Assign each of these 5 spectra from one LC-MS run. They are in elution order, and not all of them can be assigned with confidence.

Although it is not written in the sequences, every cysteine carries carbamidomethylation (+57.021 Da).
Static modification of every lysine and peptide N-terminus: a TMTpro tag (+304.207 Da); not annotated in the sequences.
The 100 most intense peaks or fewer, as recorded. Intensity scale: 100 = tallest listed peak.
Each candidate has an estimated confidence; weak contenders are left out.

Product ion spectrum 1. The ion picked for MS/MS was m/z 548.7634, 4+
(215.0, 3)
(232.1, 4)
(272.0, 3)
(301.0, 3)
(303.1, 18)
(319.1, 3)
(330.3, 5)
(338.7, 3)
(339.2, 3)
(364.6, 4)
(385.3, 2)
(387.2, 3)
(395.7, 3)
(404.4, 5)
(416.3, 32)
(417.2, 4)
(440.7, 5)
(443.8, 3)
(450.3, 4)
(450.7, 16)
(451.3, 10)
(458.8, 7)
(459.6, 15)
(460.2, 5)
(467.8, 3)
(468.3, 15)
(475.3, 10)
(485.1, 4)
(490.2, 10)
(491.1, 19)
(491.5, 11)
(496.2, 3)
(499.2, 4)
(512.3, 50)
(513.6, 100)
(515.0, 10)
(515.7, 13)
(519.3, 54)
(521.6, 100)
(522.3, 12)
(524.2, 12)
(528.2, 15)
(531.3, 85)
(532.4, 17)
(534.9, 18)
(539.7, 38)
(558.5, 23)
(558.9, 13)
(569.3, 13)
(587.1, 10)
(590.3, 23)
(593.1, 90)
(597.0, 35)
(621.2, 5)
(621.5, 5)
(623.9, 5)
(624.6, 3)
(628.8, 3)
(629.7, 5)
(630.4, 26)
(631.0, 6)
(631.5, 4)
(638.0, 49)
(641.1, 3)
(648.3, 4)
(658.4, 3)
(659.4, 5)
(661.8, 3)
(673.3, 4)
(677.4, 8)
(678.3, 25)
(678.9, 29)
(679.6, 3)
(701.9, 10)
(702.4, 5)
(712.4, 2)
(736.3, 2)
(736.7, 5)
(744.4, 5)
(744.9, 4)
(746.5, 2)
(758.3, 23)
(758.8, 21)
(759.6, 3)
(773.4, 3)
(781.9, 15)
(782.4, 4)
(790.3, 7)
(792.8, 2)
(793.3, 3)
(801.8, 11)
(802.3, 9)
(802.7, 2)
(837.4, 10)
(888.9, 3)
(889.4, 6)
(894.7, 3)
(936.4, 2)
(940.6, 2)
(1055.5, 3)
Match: VDASCYHHQCVDLAGR
How sure: 99%
Peaks accounted for:
  232.1 y2
  303.1 y3
  404.4 b1
  416.3 y4
  417.2 y4 iso1
  450.7 y8-H2O 2+
  459.6 y8 2+
  468.3 b9 3+
  519.3 b2
  521.6 b10 3+
  528.2 y9 2+
  531.3 y5
  532.4 y5 iso1
  569.3 b7 2+
  590.3 b3
  593.1 b12 3+
  597.0 y10 2+
  630.4 y6
  638.0 b8 2+
  659.4 b4-H2O
  677.4 b4
  678.3 y11 2+
  701.9 b9 2+
  758.3 y12 2+
  781.9 b10 2+
  790.3 y7
  801.8 y13 2+
  837.4 b5 or y14 2+
  888.9 b12 2+
  1055.5 y9

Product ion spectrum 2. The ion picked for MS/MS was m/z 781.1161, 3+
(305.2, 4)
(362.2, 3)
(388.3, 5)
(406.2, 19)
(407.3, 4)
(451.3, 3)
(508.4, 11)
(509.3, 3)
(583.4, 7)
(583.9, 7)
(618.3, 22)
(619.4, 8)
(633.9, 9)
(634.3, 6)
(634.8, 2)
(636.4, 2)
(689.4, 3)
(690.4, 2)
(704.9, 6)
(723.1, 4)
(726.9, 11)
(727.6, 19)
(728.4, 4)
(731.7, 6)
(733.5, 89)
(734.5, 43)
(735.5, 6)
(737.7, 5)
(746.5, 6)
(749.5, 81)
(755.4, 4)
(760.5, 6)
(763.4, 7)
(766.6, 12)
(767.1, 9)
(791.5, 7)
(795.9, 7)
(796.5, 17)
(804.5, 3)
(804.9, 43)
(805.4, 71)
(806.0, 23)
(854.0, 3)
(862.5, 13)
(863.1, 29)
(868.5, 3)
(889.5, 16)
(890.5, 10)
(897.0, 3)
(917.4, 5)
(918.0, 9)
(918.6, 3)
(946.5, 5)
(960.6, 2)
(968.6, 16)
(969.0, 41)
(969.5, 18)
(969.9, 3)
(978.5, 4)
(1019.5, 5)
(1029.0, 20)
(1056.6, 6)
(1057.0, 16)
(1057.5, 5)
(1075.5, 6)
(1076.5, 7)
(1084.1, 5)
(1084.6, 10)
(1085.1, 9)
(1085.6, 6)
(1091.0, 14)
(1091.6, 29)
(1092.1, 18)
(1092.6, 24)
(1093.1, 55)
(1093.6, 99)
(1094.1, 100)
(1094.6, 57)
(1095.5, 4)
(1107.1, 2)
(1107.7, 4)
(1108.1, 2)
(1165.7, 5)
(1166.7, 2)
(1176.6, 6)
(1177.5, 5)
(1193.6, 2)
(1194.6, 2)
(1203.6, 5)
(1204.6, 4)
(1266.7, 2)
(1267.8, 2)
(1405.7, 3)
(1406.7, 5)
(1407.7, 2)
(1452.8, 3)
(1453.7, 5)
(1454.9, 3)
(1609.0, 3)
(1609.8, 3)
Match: TPDAAEWTKPQGK
How sure: 99%
Peaks accounted for:
  406.2 b1
  407.3 b1 iso1
  451.3 y1
  508.4 y2
  509.3 y2 iso1
  618.3 b3
  619.4 b3 iso1
  633.9 y6 2+
  636.4 y3
  689.4 b4
  726.9 y7 2+
  733.5 y4
  734.5 y4 iso1
  760.5 b5
  791.5 y8 2+
  805.4 b9 2+
  862.5 y10 2+
  889.5 b6
  890.5 b6 iso1
  918.0 b11 2+
  969.0 y12 2+
  1075.5 b7
  1165.7 y5
  1166.7 y5 iso1
  1176.6 b8
  1177.5 b8 iso1
  1266.7 y6
  1267.8 y6 iso1
  1452.8 y7
  1609.0 b9
  1609.8 b9 iso1

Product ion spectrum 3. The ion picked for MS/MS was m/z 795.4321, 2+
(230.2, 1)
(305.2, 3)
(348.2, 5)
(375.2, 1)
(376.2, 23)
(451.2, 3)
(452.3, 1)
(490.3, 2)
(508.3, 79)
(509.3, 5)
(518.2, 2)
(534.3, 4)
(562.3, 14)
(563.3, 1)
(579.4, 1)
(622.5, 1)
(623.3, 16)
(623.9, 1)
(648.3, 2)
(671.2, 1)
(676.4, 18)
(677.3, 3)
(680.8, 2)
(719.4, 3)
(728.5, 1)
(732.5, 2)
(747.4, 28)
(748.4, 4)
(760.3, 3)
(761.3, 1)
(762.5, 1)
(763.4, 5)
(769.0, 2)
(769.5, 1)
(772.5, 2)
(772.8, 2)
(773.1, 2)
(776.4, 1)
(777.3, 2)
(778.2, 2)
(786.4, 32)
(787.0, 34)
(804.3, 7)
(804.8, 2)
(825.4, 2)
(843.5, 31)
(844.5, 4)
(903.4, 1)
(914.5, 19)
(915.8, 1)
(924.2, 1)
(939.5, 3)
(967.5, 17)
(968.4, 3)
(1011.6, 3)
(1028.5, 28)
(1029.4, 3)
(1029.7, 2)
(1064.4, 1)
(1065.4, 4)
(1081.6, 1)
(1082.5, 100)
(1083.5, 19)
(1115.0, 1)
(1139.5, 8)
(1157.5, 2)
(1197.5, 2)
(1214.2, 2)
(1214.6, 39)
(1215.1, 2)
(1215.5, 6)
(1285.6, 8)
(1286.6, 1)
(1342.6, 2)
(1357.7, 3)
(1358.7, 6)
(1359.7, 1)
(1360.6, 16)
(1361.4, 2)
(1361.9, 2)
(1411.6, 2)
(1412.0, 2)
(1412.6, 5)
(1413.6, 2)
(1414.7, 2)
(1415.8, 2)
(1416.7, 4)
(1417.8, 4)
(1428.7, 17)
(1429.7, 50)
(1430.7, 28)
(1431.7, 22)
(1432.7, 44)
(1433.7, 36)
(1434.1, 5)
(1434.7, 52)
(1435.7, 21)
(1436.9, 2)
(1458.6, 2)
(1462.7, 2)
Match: AWNAGYDGK
How sure: 99%
Peaks accounted for:
  348.2 a1
  376.2 b1
  451.2 y1
  508.3 y2
  509.3 y2 iso1
  534.3 a2
  562.3 b2
  563.3 b2 iso1
  623.3 y3
  676.4 b3
  677.3 b3 iso1
  719.4 a4
  747.4 b4
  748.4 b4 iso1
  804.3 b5
  843.5 y5
  844.5 y5 iso1
  914.5 y6
  939.5 a6
  967.5 b6
  968.4 b6 iso1
  1011.6 y7-NH3
  1028.5 y7
  1029.4 y7 iso1
  1065.4 b7-NH3
  1082.5 b7
  1083.5 b7 iso1
  1139.5 b8
  1197.5 y8-NH3
  1214.6 y8

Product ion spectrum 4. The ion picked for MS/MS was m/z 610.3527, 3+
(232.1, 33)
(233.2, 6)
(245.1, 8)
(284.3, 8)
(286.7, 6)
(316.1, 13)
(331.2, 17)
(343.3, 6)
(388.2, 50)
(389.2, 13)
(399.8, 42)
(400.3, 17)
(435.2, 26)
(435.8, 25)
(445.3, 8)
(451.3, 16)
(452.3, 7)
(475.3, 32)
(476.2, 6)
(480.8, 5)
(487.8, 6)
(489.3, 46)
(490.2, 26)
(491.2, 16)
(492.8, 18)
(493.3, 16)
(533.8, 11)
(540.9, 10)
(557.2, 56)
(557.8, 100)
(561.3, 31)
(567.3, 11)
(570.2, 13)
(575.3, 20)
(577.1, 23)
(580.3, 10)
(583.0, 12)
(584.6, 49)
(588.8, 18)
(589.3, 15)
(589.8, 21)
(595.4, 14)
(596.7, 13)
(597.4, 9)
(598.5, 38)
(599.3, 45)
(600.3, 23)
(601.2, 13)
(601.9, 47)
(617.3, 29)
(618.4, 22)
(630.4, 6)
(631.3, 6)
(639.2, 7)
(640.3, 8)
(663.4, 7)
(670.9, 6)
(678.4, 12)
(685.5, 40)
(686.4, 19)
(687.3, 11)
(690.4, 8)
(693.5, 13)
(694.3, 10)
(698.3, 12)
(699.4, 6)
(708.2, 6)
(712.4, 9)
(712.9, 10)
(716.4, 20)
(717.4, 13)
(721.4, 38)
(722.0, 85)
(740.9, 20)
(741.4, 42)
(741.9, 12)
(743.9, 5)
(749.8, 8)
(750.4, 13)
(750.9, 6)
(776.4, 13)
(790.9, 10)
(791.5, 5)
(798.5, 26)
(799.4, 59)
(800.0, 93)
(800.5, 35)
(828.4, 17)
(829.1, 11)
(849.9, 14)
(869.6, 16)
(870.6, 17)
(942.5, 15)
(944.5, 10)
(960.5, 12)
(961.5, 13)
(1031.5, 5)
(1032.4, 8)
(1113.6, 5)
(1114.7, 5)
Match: GIPLIADEVQTGVGR
How sure: 99%
Peaks accounted for:
  232.1 y2
  245.1 y5 2+
  331.2 y3
  388.2 y4
  389.2 y4 iso1
  475.3 b2
  476.2 b2 iso1
  480.8 y9 2+
  489.3 y5
  492.8 b7 2+
  557.2 b8 2+
  617.3 y6
  670.9 b10 2+
  685.5 b4
  686.4 b4 iso1
  712.4 b11-H2O 2+
  716.4 y7
  721.4 b11 2+
  749.8 b12 2+
  798.5 b5
  799.4 b13 2+
  828.4 y8-NH3 or b14 2+
  869.6 b6
  960.5 y9
  1031.5 y10
  1113.6 b8

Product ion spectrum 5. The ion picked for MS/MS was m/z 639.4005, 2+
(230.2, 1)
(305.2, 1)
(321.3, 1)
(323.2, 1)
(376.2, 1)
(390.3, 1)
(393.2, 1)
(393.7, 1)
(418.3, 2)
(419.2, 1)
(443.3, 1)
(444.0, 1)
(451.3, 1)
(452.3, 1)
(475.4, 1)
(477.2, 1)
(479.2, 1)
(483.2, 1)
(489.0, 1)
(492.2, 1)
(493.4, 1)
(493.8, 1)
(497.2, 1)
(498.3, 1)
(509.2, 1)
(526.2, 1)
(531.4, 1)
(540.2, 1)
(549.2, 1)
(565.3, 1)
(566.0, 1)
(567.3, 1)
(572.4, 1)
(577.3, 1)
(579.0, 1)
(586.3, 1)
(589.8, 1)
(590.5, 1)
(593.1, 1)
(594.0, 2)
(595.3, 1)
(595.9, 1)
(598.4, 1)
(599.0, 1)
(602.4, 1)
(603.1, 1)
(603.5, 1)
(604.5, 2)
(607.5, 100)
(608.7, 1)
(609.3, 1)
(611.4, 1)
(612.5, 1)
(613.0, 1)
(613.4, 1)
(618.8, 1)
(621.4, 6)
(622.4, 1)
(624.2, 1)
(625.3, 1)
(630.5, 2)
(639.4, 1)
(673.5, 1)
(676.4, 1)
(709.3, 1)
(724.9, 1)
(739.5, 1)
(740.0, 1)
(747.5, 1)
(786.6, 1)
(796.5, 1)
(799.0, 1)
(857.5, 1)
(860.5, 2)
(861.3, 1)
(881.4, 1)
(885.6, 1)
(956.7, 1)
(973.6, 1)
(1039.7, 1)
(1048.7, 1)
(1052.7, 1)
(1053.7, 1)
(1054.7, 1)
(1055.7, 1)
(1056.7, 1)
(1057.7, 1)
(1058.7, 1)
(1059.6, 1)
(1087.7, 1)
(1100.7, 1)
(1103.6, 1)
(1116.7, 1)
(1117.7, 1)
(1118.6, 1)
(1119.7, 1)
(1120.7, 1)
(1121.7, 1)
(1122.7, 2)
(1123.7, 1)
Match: LLAALVAM(ox)R
How sure: 60%
Peaks accounted for:
  630.5 precursor-H2O 2+

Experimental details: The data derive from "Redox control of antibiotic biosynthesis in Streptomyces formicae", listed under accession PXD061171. Organism of origin: Streptomyces formicae. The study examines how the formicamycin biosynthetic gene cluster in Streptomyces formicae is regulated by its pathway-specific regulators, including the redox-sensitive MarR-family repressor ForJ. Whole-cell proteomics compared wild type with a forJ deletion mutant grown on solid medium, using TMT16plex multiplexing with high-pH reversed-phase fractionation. Sample details: material: whole-cell biomass; medium: SFM agar; time: 5 days growth. Protease for the digest: trypsin. Setup: Orbitrap Eclipse, CID. The fragment scans are low resolution (about ±0.5 m/z).